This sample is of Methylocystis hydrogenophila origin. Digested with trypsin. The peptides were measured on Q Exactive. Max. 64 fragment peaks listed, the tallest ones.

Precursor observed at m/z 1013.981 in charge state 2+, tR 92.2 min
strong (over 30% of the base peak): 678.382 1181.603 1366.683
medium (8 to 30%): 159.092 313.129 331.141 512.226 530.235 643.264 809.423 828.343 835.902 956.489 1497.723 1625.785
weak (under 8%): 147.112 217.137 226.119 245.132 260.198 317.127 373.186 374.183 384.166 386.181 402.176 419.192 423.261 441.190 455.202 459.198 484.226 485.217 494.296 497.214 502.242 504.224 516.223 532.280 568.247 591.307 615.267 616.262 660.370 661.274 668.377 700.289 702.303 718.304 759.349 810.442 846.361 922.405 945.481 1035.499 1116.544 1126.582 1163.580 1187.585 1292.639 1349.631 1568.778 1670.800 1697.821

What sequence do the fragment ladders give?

Since the precursor at m/z 1013.981 has charge 2+, its neutral mass is 2025.947 Da.

y series from the C-terminal end, starting value H2O + H+ (19.018):
y1 147.112: +128.094 = K
y2 260.198: +113.086 = L/I
y3 423.261: +163.063 = Y
y4 494.296: +71.035 = A
y6 678.382: +184.086 = a gap, perhaps P + S
y7 809.423: +131.041 = M
y8 956.489: +147.066 = F
y10 1181.603: +225.114 = a gap, perhaps P + Q
y12 1366.683: +185.080 = a gap, perhaps A + N, or G + Q
y13 1497.723: +131.040 = M
y14 1568.778: +71.055 = A
y15 1625.785: +57.007 = G
Taking the last y ion from MH+ leaves 401.17 = residues not identified by this step

b ions read from the N-terminal end; the starting point is a proton (1.007):
b 331.141: +330.134 = residues not identified by this step
b 402.176: +71.035 = A
b 459.198: +57.022 = G
b 530.235: +71.037 = A
b 661.274: +131.039 = M
b 718.304: +57.030 = G
b 846.361: +128.057 = Q

Reading, N- to C-terminus: <330.134>AGAMGQ<225.114>FM<184.086>AYLK (unresolved stretches are given as masses). L = Leu or Ile.

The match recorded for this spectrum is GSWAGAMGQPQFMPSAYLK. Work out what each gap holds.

GSW weighs 330.133, for the gap of 330.134.
PQ weighs 225.111, for the gap of 225.114.
PS weighs 184.085, for the gap of 184.086.
Total: 2025.944 Da calculated, 2025.947 Da from the precursor.

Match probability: 99%
Identified fragments: 147.112 (y1), 260.198 (y2), 423.261 (y3), 494.296 (y4), 678.382 (y6), 809.423 (y7), 956.489 (y8), 1181.603 (y10), 591.307 (y10^2), 1366.683 (y12), 1497.723 (y13), 1568.778 (y14), 1625.785 (y15), 331.141 (b3), 402.176 (b4), 459.198 (b5), 530.235 (b6), 661.274 (b7), 718.304 (b8), 846.361 (b9), 660.370 (y6-18), 1163.580 (y10-18), 1292.639 (y11-17), 313.129 (b3-18), 384.166 (b4-18), 441.190 (b5-18), 512.226 (b6-18), 643.264 (b7-18), 700.289 (b8-18), 828.343 (b9-18), 374.183 (a4), 502.242 (a6), 226.119 (int QP), 317.127 (int MGQ), 373.186 (int PQF), 386.181 (int WAGA), 419.192 (int PSAY), 532.280 (int PSAYL), 159.092 (W immonium)